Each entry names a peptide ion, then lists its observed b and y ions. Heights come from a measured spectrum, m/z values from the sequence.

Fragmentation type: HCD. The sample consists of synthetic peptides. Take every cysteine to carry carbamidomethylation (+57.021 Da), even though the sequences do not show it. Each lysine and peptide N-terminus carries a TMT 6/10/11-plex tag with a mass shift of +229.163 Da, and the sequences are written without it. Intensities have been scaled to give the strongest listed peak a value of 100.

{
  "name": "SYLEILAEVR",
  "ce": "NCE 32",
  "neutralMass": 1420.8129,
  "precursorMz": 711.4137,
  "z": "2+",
  "peakList": [[274.187,100,"y2+"],[1148.640,63,"b8+"],[722.392,45,"b4+"],[835.476,44,"b5+"],[175.119,42,"y1+"],[948.560,30,"b6+"],[1019.597,28,"b7+"],[1105.625,21,"y9+"],[700.435,20,"y6+"],[317.202,19,"b1+"],[942.562,17,"y8+"],[480.266,15,"b2+"],[593.350,13,"b3+"],[829.478,12,"y7+"],[1247.708,12,"b9+"],[587.351,7,"y5+"],[474.267,5,"y4+"],[403.230,3,"y3+"]]
}

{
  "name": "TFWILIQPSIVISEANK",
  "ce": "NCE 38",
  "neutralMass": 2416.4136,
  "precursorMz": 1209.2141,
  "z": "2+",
  "peakList": [[777.450,100,"b4+"],[890.514,86,"y6+"],[664.366,78,"b3+"],[478.286,46,"b2+"],[1286.752,34,"y10+"],[1003.618,27,"b6+"],[331.218,22,"b1+"],[561.356,20,"y3+"],[376.276,16,"y1+"],[490.319,16,"y2+"],[1131.676,15,"b7+"],[989.583,12,"y7+"],[690.398,9,"y4+"],[1414.810,7,"y11+"],[1527.914,7,"b11+"],[1102.667,4,"y8+"],[1189.699,4,"y9+"],[1640.998,4,"b12+"]]
}

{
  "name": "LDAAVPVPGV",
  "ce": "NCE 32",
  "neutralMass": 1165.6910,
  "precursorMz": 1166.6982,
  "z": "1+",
  "peakList": [[699.424,100,"b5+"],[600.355,95,"b4+"],[272.160,26,"y3+"],[895.545,21,"b7+"],[529.318,20,"b3+"],[458.281,19,"b2+"],[796.477,11,"b6+"],[343.254,5,"b1+"],[468.282,2,"y5+"],[567.350,1,"y6+"]]
}

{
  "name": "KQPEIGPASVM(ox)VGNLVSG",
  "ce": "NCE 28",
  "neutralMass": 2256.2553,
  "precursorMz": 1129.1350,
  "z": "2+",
  "peakList": [[998.569,100,"b15++"],[1048.103,82,"b16++"],[942.027,67,"b14++"],[856.495,54,"b12++"],[806.960,51,"b11++"],[1054.666,25,"b5+"],[715.487,23,"b2+"],[1091.619,22,"b17++"],[733.443,19,"b10++"],[885.005,17,"b13++"],[941.582,14,"b4+"],[1111.688,13,"b6+"],[587.428,12,"b1+"],[1465.878,11,"b10+"],[683.908,8,"b9++"],[1279.777,8,"b8+"],[1203.604,7,"y13+"],[792.392,6,"y8+"],[645.357,5,"y7+"],[1366.809,5,"b9+"],[1612.913,4,"b11+"],[1146.582,3,"y12+"],[546.288,2,"y6+"],[1316.688,2,"y14+"],[1711.982,2,"b12+"],[812.539,1,"b3+"],[891.460,1,"y9+"]]
}

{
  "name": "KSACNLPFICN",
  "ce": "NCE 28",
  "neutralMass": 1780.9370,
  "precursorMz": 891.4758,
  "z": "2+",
  "peakList": [[688.892,100,"b8++"],[566.831,83,"b6++"],[745.434,73,"b9++"],[650.297,47,"y5+"],[1132.655,45,"b6+"],[293.091,40,"y2+"],[825.449,35,"b10++"],[406.175,13,"y3+"],[615.357,13,"b7++"],[1019.571,13,"b5+"],[510.289,12,"b5++"],[1376.776,9,"b8+"],[1489.860,7,"b9+"],[587.428,6,"b1+"],[763.381,4,"y6+"],[905.528,2,"b4+"],[553.244,1,"y4+"],[674.460,1,"b2+"]]
}

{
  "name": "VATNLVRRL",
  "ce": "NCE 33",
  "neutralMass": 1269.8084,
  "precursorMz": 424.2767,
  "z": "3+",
  "peakList": [[501.323,100,"b3+"],[400.276,88,"b2+"],[615.366,81,"b4+"],[329.239,38,"b1+"],[471.796,30,"y8++"],[492.314,20,"b7++"],[288.203,15,"y2+"],[728.450,14,"b5+"],[272.190,9,"y4++"],[328.732,8,"y5++"],[385.753,7,"y6++"],[436.277,7,"y7++"],[543.373,5,"y4+"],[132.102,3,"y1+"],[444.304,3,"y3+"],[570.364,3,"b8++"],[222.656,2,"y3++"],[942.584,2,"y8+"]]
}

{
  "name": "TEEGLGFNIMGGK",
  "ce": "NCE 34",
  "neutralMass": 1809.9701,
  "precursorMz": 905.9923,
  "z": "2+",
  "peakList": [[490.319,100,"y3+"],[621.359,81,"y4+"],[1052.576,68,"y8+"],[589.303,63,"b3+"],[1077.541,62,"b8+"],[759.409,57,"b5+"],[460.260,56,"b2+"],[646.325,49,"b4+"],[848.486,45,"y6+"],[816.430,41,"b6+"],[1222.682,39,"y10+"],[1190.625,38,"b9+"],[331.218,35,"b1+"],[376.276,33,"y1+"],[963.498,32,"b7+"],[734.443,30,"y5+"],[433.297,29,"y2+"],[995.555,23,"y7+"],[1321.666,21,"b10+"],[1351.724,15,"y11+"],[1165.660,13,"y9+"],[1378.687,7,"b11+"],[1435.709,7,"b12+"],[1480.767,7,"y12+"]]
}